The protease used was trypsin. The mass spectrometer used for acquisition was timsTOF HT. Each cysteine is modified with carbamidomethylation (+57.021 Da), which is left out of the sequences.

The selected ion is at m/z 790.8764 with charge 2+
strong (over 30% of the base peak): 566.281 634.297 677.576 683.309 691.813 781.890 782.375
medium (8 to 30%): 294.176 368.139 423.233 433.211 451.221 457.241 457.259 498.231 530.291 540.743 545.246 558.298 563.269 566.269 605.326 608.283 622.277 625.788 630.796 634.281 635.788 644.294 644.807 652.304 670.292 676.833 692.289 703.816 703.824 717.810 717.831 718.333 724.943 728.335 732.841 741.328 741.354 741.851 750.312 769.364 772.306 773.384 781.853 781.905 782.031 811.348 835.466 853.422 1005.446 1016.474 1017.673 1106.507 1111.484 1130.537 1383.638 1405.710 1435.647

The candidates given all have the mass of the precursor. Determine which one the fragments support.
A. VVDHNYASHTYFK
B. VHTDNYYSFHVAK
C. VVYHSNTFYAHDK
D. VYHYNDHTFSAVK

Which one? A, VVDHNYASHTYFK. Matches among the b and y ions: 14 for A, 2 for B, 4 for C and 3 for D.

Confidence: 0.99
Ions assigned: 294.176 y2, 423.233 a4, 433.211 b4-H2O, 451.221 b4, 457.241 y3, 558.298 y4, 625.788 y10-NH3++, 634.297 y10++, 635.788 b11-NH3++, 644.294 b11++, 683.309 y11-NH3++, 691.813 y11++, 717.831 b12++, 718.333 b12++ isotope, 728.335 b6, 732.841 y12-NH3++, 741.354 y12++, 741.851 y12++ isotope, 782.375 y6, 853.422 y7, 1005.446 b9-H2O, 1016.474 y8, 1106.507 b10-H2O, 1130.537 y9